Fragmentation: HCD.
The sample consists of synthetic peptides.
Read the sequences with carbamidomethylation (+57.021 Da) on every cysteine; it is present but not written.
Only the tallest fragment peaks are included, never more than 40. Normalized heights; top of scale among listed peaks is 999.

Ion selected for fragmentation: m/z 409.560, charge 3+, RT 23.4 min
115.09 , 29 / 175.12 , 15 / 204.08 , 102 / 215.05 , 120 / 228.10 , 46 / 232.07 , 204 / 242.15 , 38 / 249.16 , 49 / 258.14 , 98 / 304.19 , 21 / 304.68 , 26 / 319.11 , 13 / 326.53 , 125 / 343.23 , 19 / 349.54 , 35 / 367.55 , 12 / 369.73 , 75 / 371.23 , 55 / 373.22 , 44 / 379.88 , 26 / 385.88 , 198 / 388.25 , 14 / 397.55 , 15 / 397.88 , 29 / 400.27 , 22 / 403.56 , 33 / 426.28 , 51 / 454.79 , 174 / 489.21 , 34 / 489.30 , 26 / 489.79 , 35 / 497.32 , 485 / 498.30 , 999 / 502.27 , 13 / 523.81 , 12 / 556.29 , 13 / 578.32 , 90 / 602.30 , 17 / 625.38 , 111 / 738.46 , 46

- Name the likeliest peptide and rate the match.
  ACSGLLQPPKR, 99%

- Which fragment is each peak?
  498.30 (y(9)^2+), 497.32 (y(4)), 232.07 (b(2)), 385.88 (y(10)^3+), 454.79 (y(8)^2+), 625.38 (y(5)), 204.08 (a(2)), 258.14 (internal SGL), 578.32 (y(10)^2+), 369.73 (y(6)^2+), 371.23 (internal SGLL), 426.28 (y(7)^2+), 249.16 (y(4)^2+), 738.46 (y(6)), 242.15 (internal LQ), 489.79 (y(9)-NH3^2+), 489.21 (b(5)), 403.56 (p-H2O^3+), 489.30 (y(9)-H2O^2+), 304.68 (y(5)-NH3^2+), 400.27 (y(3)), 602.30 (b(6)), 175.12 (y(1)), 319.11 (b(3))